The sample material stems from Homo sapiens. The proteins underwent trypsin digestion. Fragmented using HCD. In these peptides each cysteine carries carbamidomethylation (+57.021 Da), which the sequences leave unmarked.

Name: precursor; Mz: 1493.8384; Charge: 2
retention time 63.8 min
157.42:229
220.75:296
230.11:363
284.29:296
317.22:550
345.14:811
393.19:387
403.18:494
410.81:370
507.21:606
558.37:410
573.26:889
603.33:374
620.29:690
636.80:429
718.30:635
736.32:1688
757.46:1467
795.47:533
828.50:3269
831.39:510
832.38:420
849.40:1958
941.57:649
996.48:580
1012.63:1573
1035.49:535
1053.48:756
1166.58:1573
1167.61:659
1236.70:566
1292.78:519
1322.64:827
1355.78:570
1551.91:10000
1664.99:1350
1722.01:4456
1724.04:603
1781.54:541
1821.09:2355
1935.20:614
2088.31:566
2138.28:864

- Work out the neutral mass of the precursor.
  First m/z − 1.00728, then × 2: 2985.662 Da.

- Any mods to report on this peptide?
  Negative.

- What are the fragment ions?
  230.11 is b2; 317.22 is y3; 345.14 is b3; 507.21 is internal-DVEY; 558.37 is y5; 573.26 is b5; 718.30 is b6-H2O; 736.32 is b6; 757.46 is y7; 828.50 is y8; 831.39 is b7-H2O; 832.38 is b7-NH3; 849.40 is b7; 941.57 is y9; 996.48 is b8; 1012.63 is y10; 1035.49 is b9-H2O; 1053.48 is b9; 1166.58 is b10; 1322.64 is b12; 1355.78 is y13; 1551.91 is y15; 1664.99 is y16; 1722.01 is y17; 1821.09 is y18; 2138.28 is y21

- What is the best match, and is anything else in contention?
  TQDVEYIFGIVGIPVTEIAIAAQQLGIK
Posterior probability: 99%